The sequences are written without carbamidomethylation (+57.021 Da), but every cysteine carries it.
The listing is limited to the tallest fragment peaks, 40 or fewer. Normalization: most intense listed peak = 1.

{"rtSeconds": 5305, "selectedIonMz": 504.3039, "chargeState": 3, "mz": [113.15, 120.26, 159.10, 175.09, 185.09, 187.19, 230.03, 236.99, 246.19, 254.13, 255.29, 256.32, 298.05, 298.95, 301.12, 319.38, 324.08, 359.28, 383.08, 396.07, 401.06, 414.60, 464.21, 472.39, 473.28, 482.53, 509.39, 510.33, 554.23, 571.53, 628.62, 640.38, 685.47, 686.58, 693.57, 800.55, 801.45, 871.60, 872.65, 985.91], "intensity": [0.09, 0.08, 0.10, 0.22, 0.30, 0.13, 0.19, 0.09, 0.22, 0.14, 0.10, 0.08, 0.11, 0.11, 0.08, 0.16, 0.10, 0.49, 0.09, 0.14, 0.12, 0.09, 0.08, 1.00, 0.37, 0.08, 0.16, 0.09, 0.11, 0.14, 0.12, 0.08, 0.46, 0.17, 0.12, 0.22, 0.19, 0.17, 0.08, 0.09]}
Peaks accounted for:
- y1, 175.09
- y2, 246.19
- y3, 359.28
- y4, 472.39
- y4^2, 236.99
- y5, 571.53
- y7, 685.47
- y8, 800.55
- y8^2, 401.06
- y9, 871.60
- b2, 159.10
- b7, 640.38
- b3-H2O, 254.13
- b6-H2O, 509.39
- y4+i, 473.28
- y7+i, 686.58
- y9+i, 872.65
Proposed peptides:
1. GTLALALADGGVLLAR (99%)
Modifications: none
Formula: C67H119N19O20
Share of listed intensity explained: 61%
Bonds covered: 9 of 15
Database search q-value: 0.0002

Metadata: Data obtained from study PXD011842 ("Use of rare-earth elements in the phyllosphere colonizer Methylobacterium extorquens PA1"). The sample originates from Methylorubrum extorquens PA1. Recorded for this sample: strain: PA1; material: bacterial cells. Digestion protease: trypsin. Instrument: Orbitrap Fusion (fragmentation by HCD). The fragment scans are low resolution (about ±0.5 m/z).